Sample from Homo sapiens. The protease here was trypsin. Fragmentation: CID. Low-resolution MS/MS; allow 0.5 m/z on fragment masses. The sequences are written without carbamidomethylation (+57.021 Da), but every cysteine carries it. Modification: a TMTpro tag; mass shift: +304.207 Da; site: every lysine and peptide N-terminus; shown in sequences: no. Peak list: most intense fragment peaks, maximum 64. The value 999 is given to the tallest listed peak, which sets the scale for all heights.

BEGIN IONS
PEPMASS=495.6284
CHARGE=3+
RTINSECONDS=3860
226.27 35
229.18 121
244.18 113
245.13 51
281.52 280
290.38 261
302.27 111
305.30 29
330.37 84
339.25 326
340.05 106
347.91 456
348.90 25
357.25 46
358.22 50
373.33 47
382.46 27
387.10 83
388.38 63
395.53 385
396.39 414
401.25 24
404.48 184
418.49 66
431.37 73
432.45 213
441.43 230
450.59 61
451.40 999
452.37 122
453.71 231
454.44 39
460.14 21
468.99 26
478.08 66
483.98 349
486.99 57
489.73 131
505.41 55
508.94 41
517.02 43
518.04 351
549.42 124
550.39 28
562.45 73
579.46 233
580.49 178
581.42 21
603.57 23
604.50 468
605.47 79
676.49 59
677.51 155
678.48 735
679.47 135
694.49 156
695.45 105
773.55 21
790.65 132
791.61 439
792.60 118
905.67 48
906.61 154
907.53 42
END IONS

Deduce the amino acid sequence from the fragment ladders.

Precursor m/z = 495.6284, charge = 3+, neutral mass = 1483.863 Da.

y ladder, read from the C-terminal end, beginning with water plus a proton (19.018):
y1 451.40: +432.38 = K(+304.21)
y2 579.46: +128.06 = Q
y3 694.49: +115.03 = D
Beyond the last y ion, up to the whole peptide (MH+): 790.38 = a gap, not read here

b ladder as read from the N-terminus, with a proton (1.007) as the base:
b1 418.49: +417.48 = L/I with the terminal +304.21
b2 549.42: +130.93 = M
b3 678.48: +129.06 = E
b4 791.61: +113.13 = L/I
b5 906.61: +115.00 = D
What remains between the final b ion and the whole peptide (MH+, less water)? 560.25 = a gap (could be K(+304.21) + Q, in either order)

Match = LMEIDQK, mass (calc.) = 1483.857 Da. Note that the steps do not separate L from I.

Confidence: 98%
Fragment ions: 226.27 -> y1++, 290.38 -> y2++, 347.91 -> y3++, 396.39 -> b4++, 404.48 -> y4++, 418.49 -> b1+, 451.40 -> y1+, 452.37 -> y1+ isotope, 453.71 -> b5++, 468.99 -> y5++, 489.73 -> precursor-H2O+++, 518.04 -> b6++, 549.42 -> b2+, 550.39 -> b2+ isotope, 562.45 -> y2-NH3+, 579.46 -> y2+, 676.49 -> y3-H2O+, 677.51 -> y3-NH3+, 678.48 -> b3+, 679.47 -> b3+ isotope, 694.49 -> y3+, 773.55 -> b4-H2O+, 791.61 -> b4+, 792.60 -> b4+ isotope, 906.61 -> b5+, 907.53 -> b5+ isotope